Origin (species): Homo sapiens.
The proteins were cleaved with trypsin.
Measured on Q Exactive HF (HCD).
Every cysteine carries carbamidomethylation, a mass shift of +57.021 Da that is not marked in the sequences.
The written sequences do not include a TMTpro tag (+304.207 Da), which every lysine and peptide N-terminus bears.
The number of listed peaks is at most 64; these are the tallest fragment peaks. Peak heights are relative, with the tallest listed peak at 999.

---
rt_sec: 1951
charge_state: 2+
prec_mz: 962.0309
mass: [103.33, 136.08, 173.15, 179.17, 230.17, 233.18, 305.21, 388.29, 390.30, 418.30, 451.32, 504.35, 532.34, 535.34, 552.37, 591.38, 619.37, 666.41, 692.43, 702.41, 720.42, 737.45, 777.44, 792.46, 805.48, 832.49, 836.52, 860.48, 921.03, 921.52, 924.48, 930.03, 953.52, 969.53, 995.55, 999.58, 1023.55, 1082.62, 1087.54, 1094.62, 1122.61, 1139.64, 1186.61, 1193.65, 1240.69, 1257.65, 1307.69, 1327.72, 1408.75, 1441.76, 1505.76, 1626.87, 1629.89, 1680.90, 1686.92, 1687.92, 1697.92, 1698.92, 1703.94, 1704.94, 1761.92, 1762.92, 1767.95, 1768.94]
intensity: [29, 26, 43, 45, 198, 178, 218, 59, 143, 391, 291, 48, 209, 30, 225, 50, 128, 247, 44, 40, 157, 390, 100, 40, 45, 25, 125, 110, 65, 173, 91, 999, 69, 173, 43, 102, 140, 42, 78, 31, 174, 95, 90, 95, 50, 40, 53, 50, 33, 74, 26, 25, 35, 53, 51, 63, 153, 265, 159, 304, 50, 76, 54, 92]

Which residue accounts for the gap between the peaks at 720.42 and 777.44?
The spacing comes out at 57.02. That corresponds to glycine (G), residue mass 57.02.

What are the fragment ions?
136.08 [immonium Y], 305.21 [tag ion], 390.30 [a(1)], 418.30 [b(1)], 451.32 [y(1)], 504.35 [a(2)], 532.34 [b(2)], 535.34 [y(2)-NH3], 552.37 [y(2)], 591.38 [a(3)], 619.37 [b(3)], 666.41 [y(3)], 692.43 [a(4)], 702.41 [b(4)-H2O], 720.42 [b(4)], 737.45 [y(4)], 777.44 [b(5)], 836.52 [y(5)], 860.48 [b(6)-CH4SO], 924.48 [b(6)], 930.03 [parent-CH4SO^2], 953.52 [parent-NH3^2], 999.58 [y(6)], 1023.55 [b(7)-CH4SO], 1082.62 [y(7)-CH4SO], 1087.54 [b(7)], 1122.61 [b(8)-CH4SO], 1139.64 [y(8)-CH4SO], 1186.61 [b(8)], 1193.65 [b(9)-CH4SO], 1240.69 [y(9)-CH4SO], 1257.65 [b(9)], 1307.69 [b(10)-CH4SO], 1327.72 [y(10)-CH4SO], 1408.75 [b(11)-CH4SO], 1441.76 [y(11)-CH4SO], 1505.76 [y(11)]

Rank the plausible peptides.
LNSTGM[Oxidation]YVANTK
Confidence in the match: near certain, 99%

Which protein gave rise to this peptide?
E3 ubiquitin-protein ligase UBR4 (UBR4, Q5T4S7), residues 2321 to 2332.

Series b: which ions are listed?
b1, b2, b3, b4, b5, b6, b7, b8 and b9.

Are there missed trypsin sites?
No missed sites.